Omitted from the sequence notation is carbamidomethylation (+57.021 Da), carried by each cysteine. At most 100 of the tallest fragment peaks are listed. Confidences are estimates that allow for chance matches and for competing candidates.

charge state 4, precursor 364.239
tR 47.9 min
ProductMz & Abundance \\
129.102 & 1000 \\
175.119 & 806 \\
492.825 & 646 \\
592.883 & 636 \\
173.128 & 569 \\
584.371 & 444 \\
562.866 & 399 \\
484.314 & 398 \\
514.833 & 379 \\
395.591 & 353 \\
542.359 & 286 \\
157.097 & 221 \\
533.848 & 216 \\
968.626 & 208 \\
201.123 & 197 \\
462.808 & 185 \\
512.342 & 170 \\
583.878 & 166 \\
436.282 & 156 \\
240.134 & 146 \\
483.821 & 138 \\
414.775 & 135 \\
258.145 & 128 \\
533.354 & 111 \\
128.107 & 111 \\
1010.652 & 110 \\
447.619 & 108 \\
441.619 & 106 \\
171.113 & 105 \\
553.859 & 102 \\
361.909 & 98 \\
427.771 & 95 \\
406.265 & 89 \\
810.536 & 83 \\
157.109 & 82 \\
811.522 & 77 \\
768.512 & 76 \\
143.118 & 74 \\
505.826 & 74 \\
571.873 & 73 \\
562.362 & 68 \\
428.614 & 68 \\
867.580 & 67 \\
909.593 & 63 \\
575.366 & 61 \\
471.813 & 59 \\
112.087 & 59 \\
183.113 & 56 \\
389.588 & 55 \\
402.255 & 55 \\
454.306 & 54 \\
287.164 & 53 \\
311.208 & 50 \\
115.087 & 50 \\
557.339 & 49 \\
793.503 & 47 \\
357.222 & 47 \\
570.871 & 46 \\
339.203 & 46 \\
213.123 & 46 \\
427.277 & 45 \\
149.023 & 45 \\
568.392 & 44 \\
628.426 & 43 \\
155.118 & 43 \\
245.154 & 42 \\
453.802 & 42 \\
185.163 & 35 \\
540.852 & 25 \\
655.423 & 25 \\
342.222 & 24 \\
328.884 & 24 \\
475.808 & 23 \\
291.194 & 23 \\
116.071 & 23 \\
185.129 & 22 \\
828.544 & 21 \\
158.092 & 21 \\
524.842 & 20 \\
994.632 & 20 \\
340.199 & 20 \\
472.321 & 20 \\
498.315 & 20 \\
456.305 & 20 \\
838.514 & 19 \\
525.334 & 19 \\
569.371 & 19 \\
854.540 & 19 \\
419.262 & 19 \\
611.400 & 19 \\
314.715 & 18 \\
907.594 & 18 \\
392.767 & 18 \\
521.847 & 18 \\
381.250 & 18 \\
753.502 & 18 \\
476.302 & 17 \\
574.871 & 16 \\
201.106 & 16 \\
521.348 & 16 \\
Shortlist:
1. LGVTVLSRILARR (very high)
PTMs: none | Molecular formula: C64H120N22O16 | Bonds covered: 11 of 12 | Source protein: Carbonyl reductase [NADPH] 3 (CBR3, O75828) | Measured neutral mass: 1452.927 Da | Order taken from the database: none
Peak annotations: 129.102 internal-GV-CO, 175.119 y1, 492.825 y8 2+, 592.883 y10 2+, 173.128 internal-VT-CO, 584.371 y10-NH3 2+, 484.314 y8-NH3 2+, 395.591 y10 3+, 542.359 y9 2+, 157.097 internal-GV, 533.848 y9-NH3 2+, 201.123 internal-VT, 583.878 y10-H2O 2+, 436.282 y7 2+, 240.134 internal-GVT-H2O, 483.821 y8-H2O 2+, 258.145 internal-GVT, 533.354 y9-H2O 2+, 447.619 y12 3+, 171.113 b2, 361.909 y9 3+, 427.771 y7-NH3 2+, 157.109 y1-H2O, 143.118 a2, 562.362 b11 2+, 428.614 y11 3+, 112.087 immonium R-NH3, 183.113 internal-VT-H2O, 402.255 y3, 357.222 internal-LSR, 427.277 b12 3+, 628.426 y5, 328.884 y8 3+, 291.194 y7 3+, 185.129 internal-LA, 158.092 y1-NH3, 498.315 y4-NH3, 854.540 y7-NH3, 611.400 y5-NH3, 314.715 y5 2+, 392.767 y6 2+

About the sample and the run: Sample origin: Homo sapiens. Enzymatic digestion was performed using trypsin. Fragmentation method: HCD.